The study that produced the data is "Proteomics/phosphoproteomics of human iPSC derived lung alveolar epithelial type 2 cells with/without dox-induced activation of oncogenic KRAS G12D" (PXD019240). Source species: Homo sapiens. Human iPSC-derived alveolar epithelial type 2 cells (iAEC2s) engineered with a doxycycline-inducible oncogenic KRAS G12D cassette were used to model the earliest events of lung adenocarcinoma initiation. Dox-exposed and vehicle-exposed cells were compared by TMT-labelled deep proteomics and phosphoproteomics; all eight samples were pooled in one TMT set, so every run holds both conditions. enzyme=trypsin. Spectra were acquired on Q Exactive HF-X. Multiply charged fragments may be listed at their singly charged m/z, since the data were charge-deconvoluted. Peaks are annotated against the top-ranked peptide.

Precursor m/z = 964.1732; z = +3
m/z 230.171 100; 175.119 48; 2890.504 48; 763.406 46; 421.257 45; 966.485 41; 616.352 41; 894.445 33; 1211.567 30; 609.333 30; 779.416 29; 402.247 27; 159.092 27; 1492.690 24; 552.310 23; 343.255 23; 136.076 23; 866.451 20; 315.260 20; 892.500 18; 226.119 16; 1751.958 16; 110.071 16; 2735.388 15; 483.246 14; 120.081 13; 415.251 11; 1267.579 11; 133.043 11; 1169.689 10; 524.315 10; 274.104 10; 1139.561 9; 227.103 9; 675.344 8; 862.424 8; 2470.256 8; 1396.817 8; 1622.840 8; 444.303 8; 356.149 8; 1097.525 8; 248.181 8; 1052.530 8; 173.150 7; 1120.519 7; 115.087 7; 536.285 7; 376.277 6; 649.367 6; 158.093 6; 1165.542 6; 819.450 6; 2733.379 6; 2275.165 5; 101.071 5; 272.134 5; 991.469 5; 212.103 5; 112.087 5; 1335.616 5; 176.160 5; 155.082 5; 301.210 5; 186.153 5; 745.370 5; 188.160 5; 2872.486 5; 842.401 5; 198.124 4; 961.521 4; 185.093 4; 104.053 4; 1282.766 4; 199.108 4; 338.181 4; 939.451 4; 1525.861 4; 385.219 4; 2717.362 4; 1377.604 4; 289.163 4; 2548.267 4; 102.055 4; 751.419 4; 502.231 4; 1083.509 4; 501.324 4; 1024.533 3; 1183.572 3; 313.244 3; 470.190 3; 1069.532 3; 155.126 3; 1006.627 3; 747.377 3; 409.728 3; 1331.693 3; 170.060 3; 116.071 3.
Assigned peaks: 175.12 [y1], 421.26 [y3], 536.29 [y4], 649.37 [y5], 1006.63 [y6], 1169.69 [y7], 1282.77 [y8], 1396.82 [y9], 1525.86 [y10], 1751.96 [y12], 2275.17 [y16], 2548.27 [y19], 343.26 [b1], 444.30 [b2], 501.32 [b3], 616.35 [b4], 779.42 [b5], 892.50 [b6], 1052.53 [b7], 1139.56 [b8], 2470.26 [b17], 158.09 [y1-NH3], 819.45 [y11-NH3^2], 315.26 [a1], 751.42 [a5], 1024.53 [a7], 2890.50 [parent], 274.10 [internal TGD], 470.19 [internal PEEN], 102.06 [imm(E)], 112.09 [imm(R-NH3)], 120.08 [imm(F)], 133.04 [imm(C(cam))], 136.08 [imm(Y)], 230.17 [cleaved tag]
Peptide: [TMT6plex]-ITGDYLC[Carbamidomethyl]SPEENIYK[TMT6plex]IDFVR (0.99)
Theoretical neutral mass: 2889.4988 Da
Explained intensity: 47%
Cleavages seen: 17 of 19
Observed mass: 2889.498 Da
Residues whose order the peaks leave open: P9-E10, F18-V19